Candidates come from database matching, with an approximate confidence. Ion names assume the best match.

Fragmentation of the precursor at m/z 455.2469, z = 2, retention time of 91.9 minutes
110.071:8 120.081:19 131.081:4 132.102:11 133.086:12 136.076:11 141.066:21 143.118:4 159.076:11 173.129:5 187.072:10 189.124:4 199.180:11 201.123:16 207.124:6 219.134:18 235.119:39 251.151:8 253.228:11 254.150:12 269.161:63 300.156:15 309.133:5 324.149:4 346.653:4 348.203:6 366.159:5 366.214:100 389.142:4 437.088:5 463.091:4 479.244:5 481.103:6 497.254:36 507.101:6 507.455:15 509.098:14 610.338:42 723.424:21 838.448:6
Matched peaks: y(1) +L (132.102), y(2) +H (269.161), y(3) +P (366.214), y(4) +M (497.254), y(5) +L (610.338), y(6) +L (723.424), y(7) +D (838.448), b(2) +AD (187.072), b(3) +L (300.156), y(2)-H2O (251.151), y(3)-H2O (348.203), y(4)-H2O (479.244), a(2) (159.076), int PH-CO (207.124), int PH (235.119), int MPH (366.159), immonium H (110.071)
Possible peptides:
1) ADLLMPHL 99%
Chemical formula: C41H68N10O11S | Explained intensity: 65% | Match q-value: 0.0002 | Source protein: Zinc transporter ZIP11 (SLC39A11, Q8N1S5) | Location: 95-102 | Species: Homo sapiens

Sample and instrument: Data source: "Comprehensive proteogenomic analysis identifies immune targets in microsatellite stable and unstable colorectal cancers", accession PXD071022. Species of origin: Homo sapiens. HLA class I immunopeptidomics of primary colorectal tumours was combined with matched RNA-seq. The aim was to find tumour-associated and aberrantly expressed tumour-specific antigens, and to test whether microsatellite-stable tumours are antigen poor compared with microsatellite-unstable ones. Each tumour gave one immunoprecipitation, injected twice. Sample conditions: material: primary tumor tissue (large intestine); clinical group: colorectal adenocarcinoma; extract: HLA class I peptides (W6/32 immunoprecipitation). Keep in mind that nobody digested this sample with a protease before measuring it. Analysis was carried out on Orbitrap Ascend.